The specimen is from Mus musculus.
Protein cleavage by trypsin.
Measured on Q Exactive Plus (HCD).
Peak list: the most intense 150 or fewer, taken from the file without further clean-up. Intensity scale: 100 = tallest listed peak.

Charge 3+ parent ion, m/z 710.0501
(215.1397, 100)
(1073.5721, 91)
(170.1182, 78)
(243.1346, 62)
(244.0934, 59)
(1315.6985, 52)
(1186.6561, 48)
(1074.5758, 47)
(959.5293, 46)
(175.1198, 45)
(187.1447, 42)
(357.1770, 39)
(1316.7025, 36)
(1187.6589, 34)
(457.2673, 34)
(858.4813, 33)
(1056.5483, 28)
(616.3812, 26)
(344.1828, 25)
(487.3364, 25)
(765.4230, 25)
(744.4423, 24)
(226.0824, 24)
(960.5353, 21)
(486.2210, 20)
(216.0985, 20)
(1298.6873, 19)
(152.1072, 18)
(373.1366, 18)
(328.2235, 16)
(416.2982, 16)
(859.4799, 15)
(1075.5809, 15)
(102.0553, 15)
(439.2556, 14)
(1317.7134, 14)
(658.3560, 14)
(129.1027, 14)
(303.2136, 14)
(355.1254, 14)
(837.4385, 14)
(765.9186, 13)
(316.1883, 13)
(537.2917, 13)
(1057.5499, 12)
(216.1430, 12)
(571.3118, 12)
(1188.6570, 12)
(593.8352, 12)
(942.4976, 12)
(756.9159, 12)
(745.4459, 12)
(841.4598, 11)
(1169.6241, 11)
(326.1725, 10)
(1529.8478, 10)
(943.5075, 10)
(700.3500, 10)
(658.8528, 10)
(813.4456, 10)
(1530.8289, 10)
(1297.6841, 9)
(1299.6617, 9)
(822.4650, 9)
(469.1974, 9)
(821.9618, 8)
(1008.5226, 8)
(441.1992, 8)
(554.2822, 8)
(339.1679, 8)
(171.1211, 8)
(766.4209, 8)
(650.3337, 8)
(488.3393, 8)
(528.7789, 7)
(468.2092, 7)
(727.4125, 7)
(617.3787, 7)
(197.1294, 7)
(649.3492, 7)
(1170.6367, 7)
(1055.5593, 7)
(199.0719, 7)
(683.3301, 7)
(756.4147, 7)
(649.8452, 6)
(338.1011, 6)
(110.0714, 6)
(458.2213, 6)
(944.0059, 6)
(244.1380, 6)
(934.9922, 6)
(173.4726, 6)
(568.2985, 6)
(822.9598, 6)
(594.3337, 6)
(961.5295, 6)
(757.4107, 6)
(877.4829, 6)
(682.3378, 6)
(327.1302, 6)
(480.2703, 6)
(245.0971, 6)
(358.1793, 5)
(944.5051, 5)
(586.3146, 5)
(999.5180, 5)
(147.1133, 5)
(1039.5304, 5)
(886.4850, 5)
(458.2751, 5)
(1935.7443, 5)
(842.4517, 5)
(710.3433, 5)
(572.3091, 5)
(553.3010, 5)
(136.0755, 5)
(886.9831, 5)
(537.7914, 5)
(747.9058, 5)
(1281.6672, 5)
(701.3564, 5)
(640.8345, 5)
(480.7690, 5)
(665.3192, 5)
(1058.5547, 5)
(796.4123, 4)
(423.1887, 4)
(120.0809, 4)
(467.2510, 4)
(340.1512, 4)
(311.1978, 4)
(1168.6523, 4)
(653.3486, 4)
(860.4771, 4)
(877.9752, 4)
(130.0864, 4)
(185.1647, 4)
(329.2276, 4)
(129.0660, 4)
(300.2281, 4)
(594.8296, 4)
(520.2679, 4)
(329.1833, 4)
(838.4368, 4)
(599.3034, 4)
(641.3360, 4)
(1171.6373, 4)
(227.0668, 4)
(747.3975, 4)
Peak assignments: 215.1397: a2 | 1073.5721: y9 | 243.1346: b2 | 244.0934: internal EN | 1315.6985: y11 | 1186.6561: y10 | 1074.5758: y9 isotope | 959.5293: y8 | 175.1198: y1 | 357.1770: b3 | 1316.7025: y11 isotope | 1187.6589: y10 isotope | 457.2673: internal ELK[+86.0368] | 858.4813: y7 | 1056.5483: y9-NH3 | 616.3812: y5 | 344.1828: internal K[+86.0368]E | 487.3364: y4 | 765.4230: y12²⁺ | 744.4423: y6 | 226.0824: internal EN-H2O | 960.5353: y8 isotope | 486.2210: b4 | 216.0985: internal NT | 1298.6873: y11-NH3 | 373.1366: internal ENE | 328.2235: internal LK[+86.0368] | 416.2982: y3 | 859.4799: y7 isotope | 1075.5809: y9 2nd isotope | 102.0553: imm(E) | 439.2556: internal ELK[+86.0368]-H2O | 1317.7134: y11 2nd isotope | 658.3560: y11²⁺ | 303.2136: y2 | 355.1254: internal ENE-H2O | 765.9186: y12²⁺ isotope | 316.1883: internal K[+86.0368]E-CO | 537.2917: y9²⁺ | 1057.5499: y9-NH3 isotope | 216.1430: a2 isotope | 571.3118: a5 | 1188.6570: y10 2nd isotope | 593.8352: y10²⁺ | 942.4976: y8-NH3 | 756.9159: y12-NH3²⁺ | 745.4459: y6 isotope | 841.4598: y7-NH3 | 1169.6241: b9 | 326.1725: internal K[+86.0368]E-H2O | 1529.8478: y12 | 943.5075: y8-NH3 isotope | 658.8528: y11²⁺ isotope | 813.4456: b6 | 1297.6841: y11-H2O | 822.4650: y13²⁺ isotope | 469.1974: b4-NH3 | 821.9618: y13²⁺ | 339.1679: b3-H2O | 766.4209: y12²⁺ 2nd isotope | 488.3393: y4 isotope | 528.7789: y9-NH3²⁺ | 468.2092: b4-H2O | 727.4125: y6-NH3 | 617.3787: y5 isotope | 649.3492: y11-H2O²⁺ | 1170.6367: b9 isotope | 1055.5593: b8 | 756.4147: y12-H2O²⁺ | 649.8452: y11-H2O²⁺ isotope | 244.1380: b2 isotope | 934.9922: y15-NH3²⁺ | 822.9598: y13²⁺ 2nd isotope | 594.3337: y10²⁺ isotope | 757.4107: y12-NH3²⁺ isotope | 877.4829: y14-H2O²⁺ | 480.2703: y8²⁺ | 245.0971: internal EN isotope | 358.1793: b3 isotope | 944.5051: y8-NH3 2nd isotope | 586.3146: internal ELK[+86.0368]E | 999.5180: y16-NH3²⁺ | 886.4850: y14²⁺ | 458.2751: internal ELK[+86.0368] isotope | 886.9831: y14²⁺ isotope | 537.7914: y9²⁺ isotope | 480.7690: y8²⁺ isotope | 1058.5547: y9-NH3 2nd isotope | 796.4123: b6-NH3 | 340.1512: b3-NH3 | 1168.6523: y10-H2O | 860.4771: y7 2nd isotope | 329.2276: internal LK[+86.0368] isotope | 300.2281: internal LK[+86.0368]-CO | 329.1833: a3 | 599.3034: b5 | 1171.6373: b9 2nd isotope
Best hit: IENELK[+86.0368]EINTNQEALKR
Probability correct: 90%
Chemical formula: C90H154N26O33
Error: +5.3 ppm
Bonds covered: 15 of 16
Protein: V-type proton ATPase 116 kDa subunit a 1 (Atp6v0a1, Q9Z1G4)
Residues: 104-120
Neutral mass: 2127.128 Da
Order not fixed by the main ion series: I1-E2